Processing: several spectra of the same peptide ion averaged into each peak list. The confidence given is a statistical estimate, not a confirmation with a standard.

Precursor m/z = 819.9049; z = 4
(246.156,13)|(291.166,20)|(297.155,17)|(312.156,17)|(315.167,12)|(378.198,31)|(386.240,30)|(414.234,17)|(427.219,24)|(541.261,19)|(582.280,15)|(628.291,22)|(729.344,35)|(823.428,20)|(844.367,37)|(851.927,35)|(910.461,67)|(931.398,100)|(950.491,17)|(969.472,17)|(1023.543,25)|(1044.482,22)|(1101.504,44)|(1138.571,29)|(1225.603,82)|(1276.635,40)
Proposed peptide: EQIRQAQDGHLPTLDLTASTGISDTSYSGSK
ID confidence: 90%
PTMs: none; Formula: C137H222N40O53; Theoretical neutral mass: 3275.5906 Da; Intensity explained: 57%; Backbone bonds with an ion: 13 of 30; Source protein: Outer membrane protein TolC (tolC, P02930); Protein positions: 257-287; Taxon: Escherichia coli
Peak annotations:
mz,ion
291.166,y3
378.198,y4
541.261,y5
628.291,y6
729.344,y7
844.367,y8
931.398,y9
1044.482,y10
1101.504,y11
969.472,b8
582.280,b10 2+
1276.635,b11
851.927,b15 2+
427.219,PTLD internal

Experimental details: The biological source of the sample is Escherichia coli. The fragmentation method was HCD.